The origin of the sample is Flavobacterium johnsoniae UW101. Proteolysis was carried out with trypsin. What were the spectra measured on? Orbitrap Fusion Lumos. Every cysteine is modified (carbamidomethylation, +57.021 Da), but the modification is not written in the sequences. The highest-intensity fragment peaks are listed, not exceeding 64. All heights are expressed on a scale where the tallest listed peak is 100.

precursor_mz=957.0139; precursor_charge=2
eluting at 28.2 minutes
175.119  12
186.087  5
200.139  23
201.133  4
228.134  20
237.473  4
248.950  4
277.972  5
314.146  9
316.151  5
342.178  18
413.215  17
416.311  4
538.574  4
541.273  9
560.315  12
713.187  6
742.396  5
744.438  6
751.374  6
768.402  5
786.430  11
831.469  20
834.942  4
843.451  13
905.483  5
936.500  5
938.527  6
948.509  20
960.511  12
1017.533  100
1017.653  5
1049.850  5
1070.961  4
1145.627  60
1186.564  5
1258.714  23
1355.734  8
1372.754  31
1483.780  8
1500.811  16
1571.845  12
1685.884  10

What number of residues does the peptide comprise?
Its length is 18 residues.

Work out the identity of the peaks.
y1+ 175.12, y5+ 560.32, y7+ 744.44, y8+ 831.47, y9+ 960.51, y10+ 1017.53, y11+ 1145.63, y12+ 1258.71, y13+ 1372.75, y14+ 1500.81, y15+ 1571.85, y15++ 786.43, y16+ 1685.88, y16++ 843.45, b2+ 228.13, b3+ 342.18, b4+ 413.22, b5+ 541.27, b7+ 768.40, y13-NH3+ 1355.73, y14-NH3+ 1483.78, y14-NH3++ 742.40, y16-NH3++ 834.94, b7-NH3+ 751.37, a2+ 200.14, p-NH3++ 948.51, int NA 186.09, int NAQ 314.15

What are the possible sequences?
NINAQNLKGESALTNAVR
P(correct): 0.99